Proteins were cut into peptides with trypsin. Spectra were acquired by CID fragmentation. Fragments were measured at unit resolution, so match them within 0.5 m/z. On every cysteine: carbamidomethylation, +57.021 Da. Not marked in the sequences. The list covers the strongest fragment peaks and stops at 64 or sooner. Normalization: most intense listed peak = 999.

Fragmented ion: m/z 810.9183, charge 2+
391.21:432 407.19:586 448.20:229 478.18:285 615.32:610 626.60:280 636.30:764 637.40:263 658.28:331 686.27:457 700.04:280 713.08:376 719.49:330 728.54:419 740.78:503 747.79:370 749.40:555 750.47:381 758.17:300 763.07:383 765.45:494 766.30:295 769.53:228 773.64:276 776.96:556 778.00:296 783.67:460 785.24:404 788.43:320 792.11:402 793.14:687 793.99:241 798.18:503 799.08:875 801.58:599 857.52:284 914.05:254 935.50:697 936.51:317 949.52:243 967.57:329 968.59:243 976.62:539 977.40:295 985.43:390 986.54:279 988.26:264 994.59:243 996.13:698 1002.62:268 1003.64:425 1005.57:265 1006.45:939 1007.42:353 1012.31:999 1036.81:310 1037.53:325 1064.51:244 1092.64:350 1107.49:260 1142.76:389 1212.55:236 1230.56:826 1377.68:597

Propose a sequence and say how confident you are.
1. ASDLDIASVLGMGFPK | very strong

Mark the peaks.
391.21 (y3) | 448.20 (y4) | 615.32 (b6) | 636.30 (y6) | 637.40 (y6 13C) | 686.27 (b7) | 749.40 (y7) | 935.50 (y9) | 936.51 (y9 13C) | 985.43 (b10) | 986.54 (b10 13C) | 1006.45 (y10) | 1007.42 (y10 13C) | 1212.55 (b13-H2O) | 1230.56 (b13) | 1377.68 (b14)

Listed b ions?
b6, b7, b10, b13 and b14.

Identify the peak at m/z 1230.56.
At m/z 1230.56: b13, corresponding to the first 13 residues (ASDLDIASVLGMG), charge 1+.

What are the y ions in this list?
y3, y4, y6, y7, y9 and y10.

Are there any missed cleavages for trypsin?
Zero missed sites.